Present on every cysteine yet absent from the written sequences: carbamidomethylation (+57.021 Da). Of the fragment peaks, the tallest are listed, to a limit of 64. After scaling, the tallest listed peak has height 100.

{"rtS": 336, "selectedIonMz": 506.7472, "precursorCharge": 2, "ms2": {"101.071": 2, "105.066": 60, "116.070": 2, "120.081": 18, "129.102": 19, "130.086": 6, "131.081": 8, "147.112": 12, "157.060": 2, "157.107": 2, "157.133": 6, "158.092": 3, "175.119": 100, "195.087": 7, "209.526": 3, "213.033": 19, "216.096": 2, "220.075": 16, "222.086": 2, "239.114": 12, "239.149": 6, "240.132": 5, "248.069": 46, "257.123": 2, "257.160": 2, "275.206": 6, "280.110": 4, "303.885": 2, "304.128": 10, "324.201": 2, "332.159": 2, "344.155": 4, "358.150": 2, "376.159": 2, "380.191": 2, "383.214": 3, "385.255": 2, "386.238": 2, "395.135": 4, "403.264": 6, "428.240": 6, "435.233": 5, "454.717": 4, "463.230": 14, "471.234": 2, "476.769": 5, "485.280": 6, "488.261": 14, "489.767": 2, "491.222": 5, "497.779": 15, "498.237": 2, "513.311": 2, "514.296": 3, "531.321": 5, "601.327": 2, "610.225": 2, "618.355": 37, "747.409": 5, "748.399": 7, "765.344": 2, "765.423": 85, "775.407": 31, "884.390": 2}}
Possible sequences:
1. SCFSQQKK - 0.99
Modifications: only the fixed ones
Chemical formula: C42H69N13O14S
Matched intensity: 48%
Measured neutral mass: 1011.480 Da
Stretches of unproven order: none
Marked peaks: 765.423 y6; 248.069 b2; 618.355 y5; 129.102 y1-H2O; 120.081 immonium F; 220.075 a2; 463.230 y7 2+; 147.112 y1; 748.399 y6-NH3; 275.206 y2; 403.264 y3; 130.086 y1-NH3; 531.321 y4; 747.409 y6-H2O; 491.222 int FSQQ; 454.717 y7-NH3 2+; 395.135 b3; 344.155 int SQQ; 383.214 y6 2+; 514.296 y4-NH3; 257.123 int QQ; 101.071 immonium Q; 386.238 y3-NH3; 216.096 int SQ; 498.237 p-NH3 2+; 513.311 y4-H2O; 610.225 b5; 601.327 y5-NH3; 257.160 int QK; 385.255 y3-H2O

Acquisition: Sample from Homo sapiens. Conditions of this sample: material: right atrium biopsy; clinical group: mitral valve regurgitation; fraction: 12. Digestion was done with trypsin. Measured on Q Exactive (HCD).